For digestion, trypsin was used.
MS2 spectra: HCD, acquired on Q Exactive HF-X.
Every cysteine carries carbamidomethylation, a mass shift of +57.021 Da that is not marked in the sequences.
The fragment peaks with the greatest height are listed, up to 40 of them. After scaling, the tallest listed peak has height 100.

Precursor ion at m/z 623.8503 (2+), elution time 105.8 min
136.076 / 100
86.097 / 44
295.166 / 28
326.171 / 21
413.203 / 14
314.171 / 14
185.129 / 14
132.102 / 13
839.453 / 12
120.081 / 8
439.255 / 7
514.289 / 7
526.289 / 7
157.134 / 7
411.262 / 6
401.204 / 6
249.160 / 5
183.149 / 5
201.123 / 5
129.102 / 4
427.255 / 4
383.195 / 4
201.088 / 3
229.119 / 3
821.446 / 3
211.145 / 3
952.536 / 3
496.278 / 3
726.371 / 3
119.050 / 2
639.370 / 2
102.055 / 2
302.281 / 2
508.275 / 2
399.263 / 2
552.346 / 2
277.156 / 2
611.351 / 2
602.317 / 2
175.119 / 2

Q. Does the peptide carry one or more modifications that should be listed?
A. No, nothing to report.

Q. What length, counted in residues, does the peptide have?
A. The peptide has 11 residues.

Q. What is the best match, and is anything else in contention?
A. {"LAEISPLDIYL": "firm, 99%"}

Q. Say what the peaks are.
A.
ion	m/z
imm L/I	86.10
imm E	102.06
y1	132.10
imm Y	136.08
a2	157.13
PL-CO internal	183.15
b2	185.13
AE internal	201.09
IS internal	201.12
PL internal	211.15
LD internal	229.12
y2-H2O	277.16
y2	295.17
b3	314.17
PLD internal	326.17
a4	399.26
AEIS internal	401.20
ISPL internal	411.26
SPLD internal	413.20
b4	427.26
PLDI internal	439.26
b5-H2O	496.28
b5	514.29
PLDIY internal	602.32
b8-H2O	821.45
b8	839.45
b9	952.54

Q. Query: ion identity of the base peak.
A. It is imm Y at m/z 136.076: the immonium ion of tyrosine.

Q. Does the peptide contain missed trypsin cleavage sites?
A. Missed cleavages: none.